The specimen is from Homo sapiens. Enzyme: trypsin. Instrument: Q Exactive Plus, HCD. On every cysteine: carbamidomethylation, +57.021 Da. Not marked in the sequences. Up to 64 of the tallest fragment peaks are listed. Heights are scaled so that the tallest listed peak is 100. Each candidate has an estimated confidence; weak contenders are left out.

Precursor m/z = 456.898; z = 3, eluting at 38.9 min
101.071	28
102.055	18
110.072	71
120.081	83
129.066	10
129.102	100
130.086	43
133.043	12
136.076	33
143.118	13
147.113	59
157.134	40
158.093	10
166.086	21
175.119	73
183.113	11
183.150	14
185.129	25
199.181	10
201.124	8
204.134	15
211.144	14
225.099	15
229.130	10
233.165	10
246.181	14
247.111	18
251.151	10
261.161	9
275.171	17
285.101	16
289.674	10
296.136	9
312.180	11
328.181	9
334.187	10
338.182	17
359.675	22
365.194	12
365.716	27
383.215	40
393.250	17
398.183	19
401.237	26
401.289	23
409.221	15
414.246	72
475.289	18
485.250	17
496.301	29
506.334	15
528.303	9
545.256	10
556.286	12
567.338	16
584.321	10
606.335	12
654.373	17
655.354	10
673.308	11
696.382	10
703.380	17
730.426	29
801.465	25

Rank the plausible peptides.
{"M(ox)HLFQEAIAHR": "firm, 99%"}

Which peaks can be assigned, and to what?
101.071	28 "imm(Q)"
102.055	18 "imm(E)"
110.072	71 "imm(H)"
120.081	83 "imm(F)"
129.066	10 "unassigned"
129.102	100 "unassigned"
130.086	43 "unassigned"
133.043	12 "unassigned"
136.076	33 "unassigned"
143.118	13 "unassigned"
147.113	59 "unassigned"
157.134	40 "unassigned"
158.093	10 "y1-NH3+"
166.086	21 "unassigned"
175.119	73 "y1+"
183.113	11 "unassigned"
183.150	14 "unassigned"
185.129	25 "unassigned"
199.181	10 "unassigned"
201.124	8 "unassigned"
204.134	15 "unassigned"
211.144	14 "unassigned"
225.099	15 "unassigned"
229.130	10 "unassigned"
233.165	10 "unassigned"
246.181	14 "unassigned"
247.111	18 "unassigned"
251.151	10 "unassigned"
261.161	9 "unassigned"
275.171	17 "unassigned"
285.101	16 "b2+"
289.674	10 "unassigned"
296.136	9 "unassigned"
312.180	11 "y2+"
328.181	9 "unassigned"
334.187	10 "b3-CH4SO+"
338.182	17 "unassigned"
359.675	22 "unassigned"
365.194	12 "unassigned"
365.716	27 "unassigned"
383.215	40 "y3+"
393.250	17 "unassigned"
398.183	19 "b3+"
401.237	26 "unassigned"
401.289	23 "unassigned"
409.221	15 "unassigned"
414.246	72 "unassigned"
475.289	18 "unassigned"
485.250	17 "unassigned"
496.301	29 "y4+"
506.334	15 "unassigned"
528.303	9 "unassigned"
545.256	10 "b4+"
556.286	12 "unassigned"
567.338	16 "y5+"
584.321	10 "unassigned"
606.335	12 "unassigned"
654.373	17 "unassigned"
655.354	10 "unassigned"
673.308	11 "b5+"
696.382	10 "y6+"
703.380	17 "unassigned"
730.426	29 "unassigned"
801.465	25 "unassigned"
Another precursor seems to contribute: LASHIFVK (2+, m/z 457.78): 147.113 -> y1+, 185.129 -> b2+, 246.181 -> y2+, 393.250 -> y3+, 409.221 -> b4+, 506.334 -> y4+, 730.426 -> y6+, 801.465 -> y7+